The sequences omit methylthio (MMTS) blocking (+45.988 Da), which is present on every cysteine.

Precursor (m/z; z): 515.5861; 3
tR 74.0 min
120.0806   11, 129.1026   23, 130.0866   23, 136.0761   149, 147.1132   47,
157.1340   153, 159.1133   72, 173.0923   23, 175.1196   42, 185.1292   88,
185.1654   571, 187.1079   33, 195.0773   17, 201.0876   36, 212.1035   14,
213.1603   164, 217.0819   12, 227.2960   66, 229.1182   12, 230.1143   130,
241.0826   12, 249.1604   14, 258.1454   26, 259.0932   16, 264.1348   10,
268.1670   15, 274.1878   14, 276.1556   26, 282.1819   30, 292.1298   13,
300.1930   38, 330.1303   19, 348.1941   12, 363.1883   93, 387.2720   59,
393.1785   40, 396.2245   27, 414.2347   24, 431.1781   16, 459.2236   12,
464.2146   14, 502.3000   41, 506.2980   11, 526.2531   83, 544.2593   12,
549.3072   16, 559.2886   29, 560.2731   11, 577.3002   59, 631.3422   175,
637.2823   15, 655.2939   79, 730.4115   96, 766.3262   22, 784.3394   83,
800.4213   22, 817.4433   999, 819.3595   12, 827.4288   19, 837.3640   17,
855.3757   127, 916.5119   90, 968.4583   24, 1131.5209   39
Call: AITQYLAEEYSEK, probability 0.99
Mods: none; Calculated monoisotopic mass: 1543.7406 Da; Error: -2.7 ppm; Cleavages seen: 10 of 12; Order not fixed by the main ion series: A1-I2, T3-Q4
Marked peaks:
- 147.1132: y(1)
- 276.1556: y(2)
- 363.1883: y(3)
- 526.2531: y(4)
- 655.2939: y(5)
- 784.3394: y(6)
- 855.3757: y(7)
- 968.4583: y(8)
- 1131.5209: y(9)
- 185.1292: b(2)
- 414.2347: b(4)
- 577.3002: b(5)
- 129.1026: y(1)-H2O
- 130.0866: y(1)-NH3
- 258.1454: y(2)-H2O
- 173.0923: y(3)-H2O++
- 637.2823: y(5)-H2O
- 766.3262: y(6)-H2O
- 837.3640: y(7)-H2O
- 268.1670: b(3)-H2O
- 396.2245: b(4)-H2O
- 559.2886: b(5)-H2O
- 560.2731: b(5)-NH3
- 157.1340: a(2)
- 549.3072: a(5)
- 330.1303: int. AEE
- 348.1941: int. YLA
- 393.1785: int. TQY
- 136.0761: Imm-Y

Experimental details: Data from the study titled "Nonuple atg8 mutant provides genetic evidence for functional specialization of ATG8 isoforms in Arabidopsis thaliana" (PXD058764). The sample was sourced from Arabidopsis thaliana. The study tests whether the nine ATG8 isoforms of Arabidopsis thaliana have specialised functions, using a nonuple atg8 mutant complemented with single isoforms. Proximity labelling proteomics (TurboID fused to ATG8A or ATG8H, with TurboID alone as control) in seedlings under nitrogen starvation or control medium identifies isoform-specific interactors. Digestion protease: trypsin. Run on Orbitrap Exploris 480, fragmented with HCD.